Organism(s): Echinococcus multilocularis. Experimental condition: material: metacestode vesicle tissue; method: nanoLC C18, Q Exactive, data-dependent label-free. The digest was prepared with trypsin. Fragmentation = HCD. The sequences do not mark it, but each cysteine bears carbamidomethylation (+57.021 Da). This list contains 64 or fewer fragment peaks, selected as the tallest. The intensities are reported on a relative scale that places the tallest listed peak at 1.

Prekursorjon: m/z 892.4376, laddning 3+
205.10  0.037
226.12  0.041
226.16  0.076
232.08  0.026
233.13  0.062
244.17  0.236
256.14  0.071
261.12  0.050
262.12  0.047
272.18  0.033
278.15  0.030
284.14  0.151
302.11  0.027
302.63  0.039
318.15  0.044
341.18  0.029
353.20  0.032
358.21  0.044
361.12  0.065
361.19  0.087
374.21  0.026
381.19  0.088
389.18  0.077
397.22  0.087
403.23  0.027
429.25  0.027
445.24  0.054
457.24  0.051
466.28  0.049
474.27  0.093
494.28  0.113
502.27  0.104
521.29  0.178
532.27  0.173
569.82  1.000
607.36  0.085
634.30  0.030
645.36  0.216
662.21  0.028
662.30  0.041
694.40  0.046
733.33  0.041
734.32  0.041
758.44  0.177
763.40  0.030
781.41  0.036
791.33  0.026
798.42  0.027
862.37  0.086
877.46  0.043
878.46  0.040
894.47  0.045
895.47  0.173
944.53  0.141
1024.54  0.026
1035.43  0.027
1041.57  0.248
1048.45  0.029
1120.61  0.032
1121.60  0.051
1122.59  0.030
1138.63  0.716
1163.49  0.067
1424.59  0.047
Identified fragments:
569.82 y10^2
1138.63 y10
1041.57 y9
244.17 y2
645.36 y6
521.29 y9^2
758.44 y7
532.27 y5
284.14 PW internal
944.53 y8
494.28 LPPW internal
502.27 b5
474.27 a5
381.19 PPW internal
361.19 a4
397.22 PWL internal
862.37 b8
607.36 PPWLL internal
389.18 b4
226.16 y2-H2O
256.14 PW-CO internal
1163.49 b10
361.12 CAE internal
233.13 PY-CO internal
445.24 y4
1121.60 y10-NH3
261.12 PY internal
1424.59 b13
262.12 FGG internal
694.40 PPWLLS internal
358.21 y3
318.15 GPY internal
662.30 b6
733.33 b7
734.32 PYICAE internal
226.12 b3
205.10 FG internal
1120.61 y10-H2O
634.30 a6
1048.45 b9
341.18 y3-NH3
302.11 WD internal
232.08 CA internal
374.21 PYI internal
1024.54 y9-NH3
Assignment: AGPYICAEWDFGGLPPWLLSSNPK - 0.99
PTMs: only the fixed ones | Elemental formula: C126H179N29O34S | Monoisotopic mass: 2674.2890 Da | Precursor mass error: +0.7 ppm | Explained intensity: 87% | Backbone bonds with an ion: 18 of 23 | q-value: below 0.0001 | Species: Echinococcus multilocularis